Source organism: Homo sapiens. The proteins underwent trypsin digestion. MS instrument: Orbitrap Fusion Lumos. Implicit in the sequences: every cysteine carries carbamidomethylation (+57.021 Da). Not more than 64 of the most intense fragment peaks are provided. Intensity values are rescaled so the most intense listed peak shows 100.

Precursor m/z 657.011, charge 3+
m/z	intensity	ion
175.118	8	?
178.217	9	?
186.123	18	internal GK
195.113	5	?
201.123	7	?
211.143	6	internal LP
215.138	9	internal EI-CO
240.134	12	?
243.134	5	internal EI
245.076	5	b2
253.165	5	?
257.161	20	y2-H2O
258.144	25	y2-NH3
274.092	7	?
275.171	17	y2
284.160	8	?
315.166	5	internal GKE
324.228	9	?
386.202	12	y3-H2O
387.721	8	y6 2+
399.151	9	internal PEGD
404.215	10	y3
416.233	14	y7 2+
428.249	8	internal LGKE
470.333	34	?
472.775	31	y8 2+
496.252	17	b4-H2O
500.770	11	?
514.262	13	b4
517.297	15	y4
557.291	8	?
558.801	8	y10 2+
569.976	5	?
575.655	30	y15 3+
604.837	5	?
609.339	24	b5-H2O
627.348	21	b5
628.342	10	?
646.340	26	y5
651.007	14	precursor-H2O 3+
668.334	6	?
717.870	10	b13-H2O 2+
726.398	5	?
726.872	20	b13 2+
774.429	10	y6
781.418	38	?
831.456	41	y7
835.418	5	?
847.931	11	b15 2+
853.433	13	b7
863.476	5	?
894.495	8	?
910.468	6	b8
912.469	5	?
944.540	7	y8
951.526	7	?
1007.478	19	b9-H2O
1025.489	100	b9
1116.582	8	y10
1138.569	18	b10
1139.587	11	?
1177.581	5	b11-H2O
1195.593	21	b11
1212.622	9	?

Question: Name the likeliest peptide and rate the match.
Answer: EDLRLPEGDLGKEIEQK
Conf.: near certain